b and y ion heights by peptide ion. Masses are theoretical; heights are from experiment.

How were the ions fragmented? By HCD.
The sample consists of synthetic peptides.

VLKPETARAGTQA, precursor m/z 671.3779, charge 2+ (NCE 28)
(1001.501, 100.0) y10
(565.302, 35.7) y11 2+
(501.254, 7.4) y10 2+
(213.160, 4.4) b2
(1129.596, 4.1) y11
(775.406, 3.6) y8
(341.255, 3.3) b3
(904.448, 3.1) y9
(621.844, 1.5) y12 2+
(626.854, 1.5) b12 2+
(674.358, 1.3) y7
(438.307, 0.7) b4
(218.114, 0.7) y2
(603.321, 0.5) y6

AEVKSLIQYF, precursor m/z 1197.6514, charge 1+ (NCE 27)
(741.451, 100.0) b7
(628.366, 71.2) b6
(1032.572, 56.5) b9
(869.509, 52.1) b8
(515.282, 31.4) b5
(898.503, 24.6) y7
(997.572, 22.9) y8
(300.155, 14.1) b3
(428.250, 12.6) b4
(201.087, 10.7) b2
(457.208, 5.2) y3
(1126.614, 5.1) y9
(166.086, 4.3) y1

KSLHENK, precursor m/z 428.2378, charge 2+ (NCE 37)
(727.373, 100.0) y6
(527.257, 91.5) y4
(261.156, 84.4) y2
(147.113, 74.3) y1
(390.198, 42.6) y3
(640.341, 28.9) y5
(466.277, 21.2) b4
(709.363, 16.3) b6
(595.320, 13.8) b5
(264.132, 11.8) y4 2+
(320.674, 8.7) y5 2+
(329.218, 3.0) b3
(364.190, 2.8) y6 2+

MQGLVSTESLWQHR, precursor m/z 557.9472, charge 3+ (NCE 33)
(626.316, 100.0) y4
(572.281, 69.5) y9 2+
(1143.554, 64.7) y9
(826.432, 63.5) y6
(260.106, 63.1) b2
(440.236, 62.2) y3
(706.868, 48.8) y12 2+
(312.178, 46.2) y2
(621.815, 44.4) y10 2+
(175.119, 43.7) y1
(955.474, 36.0) y7
(317.128, 34.8) b3
(1056.522, 29.2) y8
(739.400, 27.6) y5
(528.765, 23.6) y8 2+
(413.720, 14.5) y6 2+
(529.280, 14.4) b5
(1242.623, 12.6) y10
(313.662, 11.0) y4 2+
(430.212, 9.0) b4
(478.241, 8.2) y7 2+
(678.357, 7.5) y11 2+
(370.204, 5.5) y5 2+
(770.897, 4.6) y13 2+
(616.312, 1.3) b6
(846.403, 0.9) b8
(717.360, 0.8) b7
(1355.707, 0.8) y11
(933.435, 0.8) b9

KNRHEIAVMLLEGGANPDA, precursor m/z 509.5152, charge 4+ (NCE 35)
(596.835, 100.0) b10 2+
(540.293, 96.5) b9 2+
(474.772, 59.7) b8 2+
(302.135, 51.8) y3
(653.377, 32.1) b11 2+
(425.238, 14.7) b7 2+
(717.898, 9.7) b12 2+
(774.919, 9.5) b14 2+
(389.720, 6.6) b6 2+
(746.409, 5.9) b13 2+
(948.537, 5.6) b8
(810.438, 5.3) b15 2+
(1079.578, 4.4) b9
(665.348, 3.9) b5
(497.942, 3.7) b13 3+
(205.082, 3.6) y2
(778.432, 3.4) b6
(416.178, 2.6) y4
(849.469, 2.6) b7
(536.305, 2.5) b4
(478.934, 2.3) b12 3+

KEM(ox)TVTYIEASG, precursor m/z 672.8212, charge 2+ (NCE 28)
(869.407, 100.0) b7
(982.491, 76.5) b8
(163.071, 70.1) y2
(1111.534, 54.0) b9
(556.271, 47.5) b9 2+
(491.749, 39.6) b8 2+
(605.296, 28.8) b5
(234.108, 19.0) y3
(1182.571, 18.4) b10
(706.344, 18.1) b6
(635.305, 16.6) b11 2+
(363.151, 11.6) y4
(435.207, 8.9) b7 2+
(258.145, 7.3) b2

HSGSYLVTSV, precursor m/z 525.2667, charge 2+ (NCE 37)
(645.299, 100.0) b6
(205.118, 59.8) y2
(532.215, 56.5) b5
(225.098, 21.2) b2
(744.367, 21.2) b7
(118.086, 17.7) y1
(369.152, 9.9) b4
(306.166, 8.3) y3
(282.120, 3.7) b3
(323.153, 3.4) b6 2+
(423.211, 2.7) b8 2+
(845.415, 1.9) b8
(932.447, 0.6) b9

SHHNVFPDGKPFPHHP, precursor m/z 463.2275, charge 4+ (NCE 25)
(564.783, 100.0) y10 2+
(575.268, 59.8) b5
(288.138, 38.8) b5 2+
(361.672, 23.1) b6 2+
(731.362, 20.5) y6
(376.858, 18.3) y10 3+
(116.071, 15.9) y1
(516.257, 15.5) y9 2+
(476.200, 14.2) b4
(638.317, 13.4) y11 2+
(458.743, 11.8) y8 2+
(722.337, 9.3) b6
(487.241, 7.6) y4
(238.604, 6.7) b4 2+
(425.880, 6.2) y11 3+
(253.130, 6.1) y2
(799.387, 5.2) b14 2+
(366.185, 4.2) y6 2+
(455.223, 2.5) b12 3+
(916.479, 2.4) y8
(578.946, 2.3) b15 3+
(634.310, 2.2) y5
(225.098, 2.2) b2
(410.198, 2.1) b7 2+
(244.124, 2.1) y4 2+
(533.260, 1.7) b14 3+
(1031.506, 1.6) y9